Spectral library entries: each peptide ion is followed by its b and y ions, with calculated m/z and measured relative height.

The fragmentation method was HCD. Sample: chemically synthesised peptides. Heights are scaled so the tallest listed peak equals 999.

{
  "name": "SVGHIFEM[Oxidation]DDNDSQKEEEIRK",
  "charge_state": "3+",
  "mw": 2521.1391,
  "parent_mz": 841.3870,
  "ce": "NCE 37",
  "peak_list": {"147.113": [100, "y1"], "187.108": [90, "b2"], "303.214": [120, "y2"], "381.188": [999, "b4"], "416.298": [480, "y3"], "494.272": [430, "b5"], "545.341": [210, "y4"], "573.809": [200, "y9^2"], "641.341": [120, "b6"], "674.383": [430, "y5"], "688.344": [140, "y11^2"], "745.858": [130, "y12^2"], "770.383": [80, "b7"], "803.426": [749, "y6"], "931.521": [539, "y7"], "1014.944": [70, "y16^2"], "1059.579": [120, "y8"], "1071.486": [80, "y17^2"], "1146.611": [210, "y9"], "1261.638": [100, "y10"], "1375.681": [70, "y11"], "1605.735": [70, "y13"]}
}

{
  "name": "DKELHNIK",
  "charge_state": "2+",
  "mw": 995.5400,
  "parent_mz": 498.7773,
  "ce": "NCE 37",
  "peak_list": {"147.113": [959, "y1"], "244.129": [390, "b2"], "260.197": [120, "y2"], "312.161": [70, "b5^2"], "369.182": [410, "b6^2"], "373.172": [320, "b3"], "374.240": [539, "y3"], "441.264": [160, "y7^2"], "511.299": [609, "y4"], "623.315": [360, "b5"], "624.383": [599, "y5"], "737.358": [80, "b6"], "753.425": [999, "y6"]}
}

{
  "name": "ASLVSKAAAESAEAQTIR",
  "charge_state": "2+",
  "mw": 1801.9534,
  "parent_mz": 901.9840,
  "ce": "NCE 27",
  "peak_list": {"159.076": [20, "b2"], "175.119": [140, "y1"], "272.160": [280, "b3"], "288.203": [40, "y2"], "371.229": [300, "b4"], "389.251": [60, "y3"], "458.261": [160, "b5"], "517.309": [60, "y4"], "543.793": [10, "b12^2"], "586.356": [130, "b6"], "588.346": [190, "y5"], "657.393": [450, "b7"], "673.357": [190, "y13^2"], "707.862": [10, "b15^2"], "716.873": [340, "y14^2"], "717.389": [300, "y6"], "728.430": [300, "b8"], "766.407": [210, "y15^2"], "788.426": [170, "y7"], "799.467": [160, "b9"], "822.949": [90, "y16^2"], "866.465": [20, "y17^2"], "875.458": [440, "y8"], "928.510": [130, "b10"], "1004.501": [400, "y9"], "1015.542": [50, "b11"], "1075.538": [609, "y10"], "1086.579": [20, "b12"], "1146.575": [859, "y11"], "1215.622": [60, "b13"], "1217.612": [999, "y12"], "1286.659": [20, "b14"], "1345.707": [200, "y13"], "1414.717": [50, "b15"], "1432.739": [420, "y14"], "1531.807": [40, "y15"], "1628.849": [30, "b17"]}
}

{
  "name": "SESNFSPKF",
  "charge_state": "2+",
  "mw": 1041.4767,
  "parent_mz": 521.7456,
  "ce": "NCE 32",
  "peak_list": {"166.086": [220, "y1"], "217.082": [689, "b2"], "294.181": [210, "y2"], "304.114": [70, "b3"], "391.234": [849, "y3"], "478.266": [380, "y4"], "565.225": [40, "b5"], "625.334": [170, "y5"], "739.377": [130, "y6"], "826.409": [999, "y7"], "955.452": [40, "y8"]}
}

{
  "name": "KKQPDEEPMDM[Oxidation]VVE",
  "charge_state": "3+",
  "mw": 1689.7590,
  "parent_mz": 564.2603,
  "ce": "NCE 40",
  "peak_list": {"129.102": [669, "b2^2"], "148.060": [999, "y1"], "247.129": [260, "y2"], "257.197": [70, "b2"], "299.171": [20, "b5^2"], "363.693": [10, "b6^2"], "385.256": [160, "b3"], "428.214": [90, "b7^2"], "476.740": [220, "b8^2"], "542.261": [90, "b9^2"], "597.336": [60, "b5"], "599.774": [450, "b10^2"], "673.292": [90, "b11^2"], "726.378": [40, "b6"], "855.421": [170, "b7"], "952.473": [10, "b8"], "1083.514": [20, "b9"], "1198.541": [30, "b10"]}
}